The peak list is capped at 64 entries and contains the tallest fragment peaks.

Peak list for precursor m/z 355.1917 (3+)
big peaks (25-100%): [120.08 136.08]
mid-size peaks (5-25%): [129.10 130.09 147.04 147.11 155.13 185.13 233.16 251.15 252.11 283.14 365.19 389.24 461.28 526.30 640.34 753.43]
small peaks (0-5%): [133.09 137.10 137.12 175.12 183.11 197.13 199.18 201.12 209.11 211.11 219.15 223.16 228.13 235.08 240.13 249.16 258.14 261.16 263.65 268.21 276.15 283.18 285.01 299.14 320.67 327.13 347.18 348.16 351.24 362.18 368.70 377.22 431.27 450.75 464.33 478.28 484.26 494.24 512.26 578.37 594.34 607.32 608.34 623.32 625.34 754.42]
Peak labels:
ion	m/z
y1	147.11
y2	276.15
y3	389.24
y4	526.30
y4++	263.65
y5	640.34
y5++	320.67
y6	753.43
y6++	377.22
y7++	450.75
y1-H2O	129.10
y1-NH3	130.09
y2-H2O	258.14
y5-NH3	623.32
y6-NH3++	368.70
a2	283.14
internal HI-CO	223.16
internal LN	228.13
internal FL-CO	233.16
internal HI	251.15
internal NH	252.11
internal FL	261.16
internal LNH	365.19
internal LNHI	478.28
internal NHIE	494.24
internal FLNH	512.26
immonium F	120.08
immonium Y	136.08
Candidate peptides:
* YFLNHIEK (confidence 99%)
Precursor mass error: +3.2 ppm
Share of listed intensity explained: 74%
Bond coverage: 7 of 7
Protein match: WW domain-containing transcription regulator protein 1 (WWTR1, Q9GZV5)
Protein positions: 141-148
Taxon: Homo sapiens
Neutral mass: 1062.553 Da
Stretches of unproven order: none

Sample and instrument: Organism of origin: Homo sapiens. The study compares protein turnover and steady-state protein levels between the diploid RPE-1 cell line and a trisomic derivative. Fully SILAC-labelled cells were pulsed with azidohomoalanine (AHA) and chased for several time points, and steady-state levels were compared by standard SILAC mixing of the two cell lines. The enzyme used for digestion was trypsin. Fragmentation was carried out by HCD.